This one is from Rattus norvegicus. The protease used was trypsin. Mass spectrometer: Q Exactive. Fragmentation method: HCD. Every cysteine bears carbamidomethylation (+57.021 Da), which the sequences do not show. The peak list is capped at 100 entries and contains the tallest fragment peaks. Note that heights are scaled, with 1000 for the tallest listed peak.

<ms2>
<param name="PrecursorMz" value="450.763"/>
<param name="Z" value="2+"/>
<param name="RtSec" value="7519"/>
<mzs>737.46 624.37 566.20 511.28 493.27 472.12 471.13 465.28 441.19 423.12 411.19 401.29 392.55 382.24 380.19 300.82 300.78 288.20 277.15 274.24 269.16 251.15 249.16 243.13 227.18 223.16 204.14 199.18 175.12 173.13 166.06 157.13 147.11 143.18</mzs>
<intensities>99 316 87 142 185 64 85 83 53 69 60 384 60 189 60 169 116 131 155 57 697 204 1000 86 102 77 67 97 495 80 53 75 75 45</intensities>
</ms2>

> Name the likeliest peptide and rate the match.
YLLEIHL
Estimated probability: 98%

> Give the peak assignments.
269.16 = y2, 382.24 = y3, 511.28 = y4, 624.37 = y5, 737.46 = y6, 277.15 = b2, 251.15 = y2-H2O, 493.27 = y4-H2O, 249.16 = a2, 199.18 = int(LL-CO), 227.18 = int(LL), 243.13 = int(LE), 380.19 = int(EIH)

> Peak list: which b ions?
b2.